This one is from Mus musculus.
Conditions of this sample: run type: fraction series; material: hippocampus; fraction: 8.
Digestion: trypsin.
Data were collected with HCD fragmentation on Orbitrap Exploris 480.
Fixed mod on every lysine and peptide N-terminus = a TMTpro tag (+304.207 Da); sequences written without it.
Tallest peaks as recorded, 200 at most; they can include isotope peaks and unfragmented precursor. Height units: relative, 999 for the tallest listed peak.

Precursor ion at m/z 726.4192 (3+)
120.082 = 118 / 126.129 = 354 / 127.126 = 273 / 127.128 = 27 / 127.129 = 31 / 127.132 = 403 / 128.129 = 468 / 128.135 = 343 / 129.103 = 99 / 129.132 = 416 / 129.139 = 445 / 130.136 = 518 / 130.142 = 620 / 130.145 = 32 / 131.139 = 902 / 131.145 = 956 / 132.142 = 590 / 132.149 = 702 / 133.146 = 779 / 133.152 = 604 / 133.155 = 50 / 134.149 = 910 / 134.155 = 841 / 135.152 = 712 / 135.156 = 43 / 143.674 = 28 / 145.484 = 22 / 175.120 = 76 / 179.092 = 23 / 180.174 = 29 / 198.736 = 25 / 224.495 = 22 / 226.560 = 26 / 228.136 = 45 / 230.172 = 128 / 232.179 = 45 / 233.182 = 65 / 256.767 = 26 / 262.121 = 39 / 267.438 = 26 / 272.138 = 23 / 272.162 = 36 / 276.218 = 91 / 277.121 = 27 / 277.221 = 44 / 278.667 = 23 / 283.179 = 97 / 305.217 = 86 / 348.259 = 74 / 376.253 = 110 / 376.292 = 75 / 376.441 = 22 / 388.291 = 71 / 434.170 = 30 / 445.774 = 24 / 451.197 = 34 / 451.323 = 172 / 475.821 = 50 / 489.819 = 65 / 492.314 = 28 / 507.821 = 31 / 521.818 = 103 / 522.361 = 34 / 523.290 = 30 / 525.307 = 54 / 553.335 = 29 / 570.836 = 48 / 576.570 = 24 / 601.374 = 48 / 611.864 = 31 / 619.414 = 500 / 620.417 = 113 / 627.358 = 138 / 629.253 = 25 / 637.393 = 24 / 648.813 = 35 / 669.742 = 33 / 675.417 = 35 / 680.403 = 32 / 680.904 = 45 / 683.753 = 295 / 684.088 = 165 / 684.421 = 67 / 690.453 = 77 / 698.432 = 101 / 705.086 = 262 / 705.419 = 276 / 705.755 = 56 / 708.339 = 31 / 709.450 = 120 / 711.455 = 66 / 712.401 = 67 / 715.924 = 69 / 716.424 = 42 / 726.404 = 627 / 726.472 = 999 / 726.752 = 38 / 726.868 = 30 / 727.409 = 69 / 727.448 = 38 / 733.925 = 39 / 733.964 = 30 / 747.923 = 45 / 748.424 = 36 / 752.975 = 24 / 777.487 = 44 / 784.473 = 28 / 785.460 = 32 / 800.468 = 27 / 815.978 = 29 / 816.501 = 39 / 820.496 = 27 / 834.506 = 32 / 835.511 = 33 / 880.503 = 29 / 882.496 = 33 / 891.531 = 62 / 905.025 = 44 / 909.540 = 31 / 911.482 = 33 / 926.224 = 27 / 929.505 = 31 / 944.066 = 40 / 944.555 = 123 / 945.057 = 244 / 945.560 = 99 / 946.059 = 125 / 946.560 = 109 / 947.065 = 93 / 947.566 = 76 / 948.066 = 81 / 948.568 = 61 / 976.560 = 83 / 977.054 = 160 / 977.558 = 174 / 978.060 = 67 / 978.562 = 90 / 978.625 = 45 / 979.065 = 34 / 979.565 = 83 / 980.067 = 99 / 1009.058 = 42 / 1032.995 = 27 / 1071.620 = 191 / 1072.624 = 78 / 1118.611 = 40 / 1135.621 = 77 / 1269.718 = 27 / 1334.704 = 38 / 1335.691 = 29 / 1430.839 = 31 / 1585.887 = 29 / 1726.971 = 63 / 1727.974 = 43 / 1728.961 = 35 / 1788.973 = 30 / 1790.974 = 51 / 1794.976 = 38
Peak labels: y1 451.323 | y2 522.361 | y3 619.414 | y4 690.453 | y5 777.487 | y6 834.506 | y7 891.531 | y9 1135.621 | y10 2+ 784.473 | b1 376.253 | b2 523.290 | b4 2+ 521.818 | y6-H2O 816.501 | y9-CH4SO 1071.620 | b4-CH4SO 978.625 | a1 348.259 | precursor-CH4SO 3+ 705.086 | cleaved tag 305.217 | reporter ion 126.129 | reporter ion 127.126 | reporter ion 127.128 | reporter ion 127.129 | reporter ion 127.132 | reporter ion 128.129 | reporter ion 128.135 | reporter ion 129.132 | reporter ion 129.139 | reporter ion 130.136 | reporter ion 130.142 | reporter ion 130.145 | reporter ion 131.139 | reporter ion 131.145 | reporter ion 132.142 | reporter ion 132.149 | reporter ion 133.146 | reporter ion 133.152 | reporter ion 133.155 | reporter ion 134.149 | reporter ion 134.155 | reporter ion 135.152 | reporter ion 135.156 | y3 isotope 620.417 | precursor-CH4SO 3+ isotope 705.419 | precursor-CH4SO 3+ 2nd isotope 705.755 | y6 isotope 835.511 | y9-CH4SO isotope 1072.624
Peptide candidates:
1) AM(ox)SKPM(ox)GGSAPAK - 99%
Modified residues: oxidation on M2 and oxidation on M6
Chemical formula: C75[13C]21H164N18[15N]6O27S2
Calculated mass: 2176.2166 Da
Intensity explained: 63%
Source protein: Cytoskeleton-associated protein 5 (Ckap5, A2AGT5)